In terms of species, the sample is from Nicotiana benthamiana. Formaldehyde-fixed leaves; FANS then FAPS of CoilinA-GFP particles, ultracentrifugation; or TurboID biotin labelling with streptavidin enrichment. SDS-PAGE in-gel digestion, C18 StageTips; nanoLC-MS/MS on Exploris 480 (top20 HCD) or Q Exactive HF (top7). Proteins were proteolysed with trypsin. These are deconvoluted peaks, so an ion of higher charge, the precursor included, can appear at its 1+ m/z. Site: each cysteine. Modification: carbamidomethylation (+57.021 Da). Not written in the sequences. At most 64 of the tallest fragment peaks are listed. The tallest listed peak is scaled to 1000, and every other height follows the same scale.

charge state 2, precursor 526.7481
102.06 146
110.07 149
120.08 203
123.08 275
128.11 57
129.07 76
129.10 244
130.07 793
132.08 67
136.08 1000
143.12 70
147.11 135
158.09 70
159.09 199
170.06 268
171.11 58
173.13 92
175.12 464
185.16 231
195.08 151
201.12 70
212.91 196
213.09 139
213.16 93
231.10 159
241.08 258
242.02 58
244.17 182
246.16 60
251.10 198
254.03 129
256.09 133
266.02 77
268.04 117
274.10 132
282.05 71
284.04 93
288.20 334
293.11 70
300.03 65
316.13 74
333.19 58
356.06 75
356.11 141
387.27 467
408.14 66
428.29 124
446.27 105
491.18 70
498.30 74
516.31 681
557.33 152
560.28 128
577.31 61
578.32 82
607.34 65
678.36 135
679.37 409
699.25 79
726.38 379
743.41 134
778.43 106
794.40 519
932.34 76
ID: EEDYEVLR
ID confidence: 0.99
PTMs: none
Calculated mass: 1051.4822 Da
Intensity explained: 45%
Bonds covered: 6 of 7
Order not shown by the fragments: none
What each peak is: a1 at 102.06 | immonium Y at 136.08 | y1-NH3 at 158.09 | y1 at 175.12 | internal VL-CO at 185.16 | internal VL at 213.16 | a2 at 231.10 | b2-H2O at 241.08 | y2 at 288.20 | internal YE at 293.11 | b3-H2O at 356.11 | y3 at 387.27 | internal EDY at 408.14 | y4-H2O at 498.30 | y4 at 516.31 | y5 at 679.37 | y6 at 794.40